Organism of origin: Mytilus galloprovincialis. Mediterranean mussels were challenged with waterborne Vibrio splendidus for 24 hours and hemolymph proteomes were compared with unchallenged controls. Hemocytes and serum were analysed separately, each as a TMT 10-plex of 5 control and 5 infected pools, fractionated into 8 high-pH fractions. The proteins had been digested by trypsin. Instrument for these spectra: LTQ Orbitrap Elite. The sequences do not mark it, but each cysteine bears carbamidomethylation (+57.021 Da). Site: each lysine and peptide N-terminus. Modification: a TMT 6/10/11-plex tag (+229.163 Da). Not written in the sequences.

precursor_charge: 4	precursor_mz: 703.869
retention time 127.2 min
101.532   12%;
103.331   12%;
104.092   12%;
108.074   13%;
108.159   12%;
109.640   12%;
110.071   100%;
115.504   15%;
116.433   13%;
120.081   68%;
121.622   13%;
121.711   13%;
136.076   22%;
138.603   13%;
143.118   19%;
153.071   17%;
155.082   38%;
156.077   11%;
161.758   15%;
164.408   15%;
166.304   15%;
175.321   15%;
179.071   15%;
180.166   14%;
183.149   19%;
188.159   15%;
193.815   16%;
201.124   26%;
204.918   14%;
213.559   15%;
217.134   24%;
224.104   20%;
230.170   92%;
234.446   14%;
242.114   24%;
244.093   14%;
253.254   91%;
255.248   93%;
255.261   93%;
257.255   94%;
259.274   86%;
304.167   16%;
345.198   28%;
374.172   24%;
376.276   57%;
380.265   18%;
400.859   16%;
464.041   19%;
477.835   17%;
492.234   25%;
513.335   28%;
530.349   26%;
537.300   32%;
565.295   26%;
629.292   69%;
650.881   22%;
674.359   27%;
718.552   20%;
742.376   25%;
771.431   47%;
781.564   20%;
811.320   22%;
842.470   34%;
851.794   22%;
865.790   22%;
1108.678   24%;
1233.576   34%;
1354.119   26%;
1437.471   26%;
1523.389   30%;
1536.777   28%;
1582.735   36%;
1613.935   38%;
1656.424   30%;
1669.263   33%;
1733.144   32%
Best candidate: DM[Oxidation]HIPGSPFEFTVGPIAGGGSHK
Estimated probability: 90%
Modified residues: oxidation on M2
Calculated monoisotopic mass: 2811.4420 Da
Share of listed intensity explained: 30%
Cleavages seen: 8 of 22
Protein: Calponin-homology (CH) domain-containing protein (MGAL_10B092334B, A0A8B6CEG0)
Residues: 2303-2325
Neutral mass: 2811.447 Da
Annotation: 110.071 immonium H; 230.170 cleaved tag; 629.292 b3+; 120.081 immonium F; 376.276 y1+; 771.431 y6+; 842.470 y7+; 513.335 y2+; 345.198 b1+; 565.295 b3-CH4SO+; 492.234 b2+; 742.376 b4+; 374.172 internal PFE; 242.114 internal PGS; 224.104 internal PGS-H2O